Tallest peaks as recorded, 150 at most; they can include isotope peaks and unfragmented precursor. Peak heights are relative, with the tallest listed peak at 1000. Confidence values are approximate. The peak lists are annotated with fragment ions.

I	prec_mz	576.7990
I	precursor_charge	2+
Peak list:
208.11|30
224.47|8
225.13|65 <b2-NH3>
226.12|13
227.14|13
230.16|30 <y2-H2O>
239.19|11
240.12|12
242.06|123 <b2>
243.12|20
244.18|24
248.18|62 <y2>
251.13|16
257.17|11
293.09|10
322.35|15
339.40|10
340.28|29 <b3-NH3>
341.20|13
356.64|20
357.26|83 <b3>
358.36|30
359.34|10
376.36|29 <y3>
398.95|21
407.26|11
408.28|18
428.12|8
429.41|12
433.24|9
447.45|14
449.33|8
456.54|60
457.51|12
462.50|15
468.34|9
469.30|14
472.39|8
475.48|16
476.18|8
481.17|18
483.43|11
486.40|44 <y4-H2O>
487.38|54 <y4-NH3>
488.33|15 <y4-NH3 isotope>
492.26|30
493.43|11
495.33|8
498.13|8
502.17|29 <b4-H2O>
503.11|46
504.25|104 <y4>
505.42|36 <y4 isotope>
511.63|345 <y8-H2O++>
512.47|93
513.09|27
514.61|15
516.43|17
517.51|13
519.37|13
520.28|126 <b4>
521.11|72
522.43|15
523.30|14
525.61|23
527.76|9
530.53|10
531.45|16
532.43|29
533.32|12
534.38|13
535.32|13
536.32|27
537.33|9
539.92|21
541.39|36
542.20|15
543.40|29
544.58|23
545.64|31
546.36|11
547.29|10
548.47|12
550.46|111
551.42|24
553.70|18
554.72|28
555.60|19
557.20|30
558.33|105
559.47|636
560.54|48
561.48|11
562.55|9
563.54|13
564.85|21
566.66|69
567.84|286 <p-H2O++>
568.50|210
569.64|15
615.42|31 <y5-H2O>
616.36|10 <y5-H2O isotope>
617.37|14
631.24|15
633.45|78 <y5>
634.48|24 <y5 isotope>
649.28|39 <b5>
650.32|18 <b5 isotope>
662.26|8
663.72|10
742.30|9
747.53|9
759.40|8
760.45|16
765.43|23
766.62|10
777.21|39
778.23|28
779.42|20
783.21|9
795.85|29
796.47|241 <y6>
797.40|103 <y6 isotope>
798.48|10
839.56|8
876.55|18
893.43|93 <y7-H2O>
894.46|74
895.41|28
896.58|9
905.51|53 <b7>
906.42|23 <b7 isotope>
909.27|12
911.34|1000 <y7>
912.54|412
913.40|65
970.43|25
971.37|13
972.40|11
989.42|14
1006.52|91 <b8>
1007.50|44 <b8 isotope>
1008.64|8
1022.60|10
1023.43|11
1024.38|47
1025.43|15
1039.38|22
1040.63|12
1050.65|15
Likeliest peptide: LQDYEQKTK
Match confidence: confident, 99%
Mods: none; Monoisotopic mass: 1151.5823 Da; Matched intensity: 47%; Bond coverage: 7 of 8; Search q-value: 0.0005; Protein match: Ezrin (Ezr, P26040); Stretches of unproven order: L1-Q2

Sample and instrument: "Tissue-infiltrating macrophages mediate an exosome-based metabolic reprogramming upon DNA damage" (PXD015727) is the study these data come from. Sample from Mus musculus. The study asks how persistent DNA damage in macrophages lacking the ERCC1-XPF repair endonuclease drives extracellular vesicle secretion and systemic metabolic changes. For proteomics, conditioned serum-free media from Ercc1-deficient (Er1F/-) and control (Er1F/+) bone marrow-derived macrophages were separated by SDS-PAGE. Each lane was cut into gel slices and analysed by label-free LC-MS/MS. Sample details: run type: fraction series; material: bone marrow-derived macrophage conditioned medium; medium: serum-free medium; time: 24 hours culture; extract: SDS-PAGE gel slices, in-gel trypsin digest. Digestion of the proteins employed trypsin. Acquisition instrument: LTQ Orbitrap. Fragment tolerance: 0.5 m/z.